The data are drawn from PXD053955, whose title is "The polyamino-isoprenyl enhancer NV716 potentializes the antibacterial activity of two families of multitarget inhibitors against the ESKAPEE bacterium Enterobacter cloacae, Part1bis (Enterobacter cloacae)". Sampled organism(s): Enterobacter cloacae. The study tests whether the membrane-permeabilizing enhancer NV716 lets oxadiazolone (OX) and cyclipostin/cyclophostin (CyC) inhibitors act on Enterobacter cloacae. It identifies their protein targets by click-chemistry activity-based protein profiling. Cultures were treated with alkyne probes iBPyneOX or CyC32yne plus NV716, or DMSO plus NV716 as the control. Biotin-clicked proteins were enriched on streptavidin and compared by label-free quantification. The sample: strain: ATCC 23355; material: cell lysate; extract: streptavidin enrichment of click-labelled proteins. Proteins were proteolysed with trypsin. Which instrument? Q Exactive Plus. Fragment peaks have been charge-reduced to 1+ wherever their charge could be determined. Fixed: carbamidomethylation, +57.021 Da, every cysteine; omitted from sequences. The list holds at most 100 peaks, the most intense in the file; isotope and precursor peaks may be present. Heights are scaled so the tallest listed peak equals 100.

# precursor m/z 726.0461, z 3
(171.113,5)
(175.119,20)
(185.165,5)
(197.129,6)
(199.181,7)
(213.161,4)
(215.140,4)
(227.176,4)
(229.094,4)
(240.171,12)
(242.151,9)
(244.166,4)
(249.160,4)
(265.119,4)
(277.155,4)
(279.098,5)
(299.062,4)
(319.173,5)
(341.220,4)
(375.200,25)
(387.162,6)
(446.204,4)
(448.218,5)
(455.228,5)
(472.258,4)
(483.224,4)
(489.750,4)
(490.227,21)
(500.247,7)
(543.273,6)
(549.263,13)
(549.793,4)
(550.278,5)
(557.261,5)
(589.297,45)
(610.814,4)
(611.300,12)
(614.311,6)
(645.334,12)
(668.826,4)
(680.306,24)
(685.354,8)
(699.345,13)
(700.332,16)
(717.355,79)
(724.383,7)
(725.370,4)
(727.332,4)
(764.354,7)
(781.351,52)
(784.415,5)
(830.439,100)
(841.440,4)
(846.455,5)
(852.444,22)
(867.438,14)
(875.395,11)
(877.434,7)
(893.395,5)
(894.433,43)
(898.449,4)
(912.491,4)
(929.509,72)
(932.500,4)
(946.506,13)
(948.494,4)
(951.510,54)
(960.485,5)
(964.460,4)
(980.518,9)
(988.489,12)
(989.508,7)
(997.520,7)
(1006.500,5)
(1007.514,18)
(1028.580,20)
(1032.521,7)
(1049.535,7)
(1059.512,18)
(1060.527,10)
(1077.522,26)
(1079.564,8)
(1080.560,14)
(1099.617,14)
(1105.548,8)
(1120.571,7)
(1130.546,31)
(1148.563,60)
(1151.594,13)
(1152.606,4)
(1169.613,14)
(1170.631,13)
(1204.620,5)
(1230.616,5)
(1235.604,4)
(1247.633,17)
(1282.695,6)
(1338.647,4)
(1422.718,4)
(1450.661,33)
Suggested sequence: EYK[+43.0058]KGDEIAAVVLQVDAER, probability 75%; EYKK[+43.0058]GDEIAAVVLQVDAER, probability 15%
Organism: Enterobacter cloacae
Observed mass: 2175.116 Da
Ions assigned (top candidate):
- int AV, 171.11
- y1, 175.12
- int VL-CO, 185.17
- int VL, 213.16
- int LQ, 242.15
- a2, 265.12
- int VLQ, 341.22
- y3, 375.20
- b3-H2O, 446.20
- y4, 490.23
- y5, 589.30
- y6-H2O, 699.35
- y6-NH3, 700.33
- y6, 717.36
- b6, 764.35
- y7, 830.44
- b7-H2O, 875.40
- b7, 893.40
- y8-NH3, 912.49
- y8, 929.51
- y9, 1028.58
- a9, 1049.54
- b9-H2O, 1059.51
- b9, 1077.52
- y10, 1099.62
- a10, 1120.57
- b10-H2O, 1130.55
- b10, 1148.56
- b11-NH3, 1230.62
- b11, 1247.63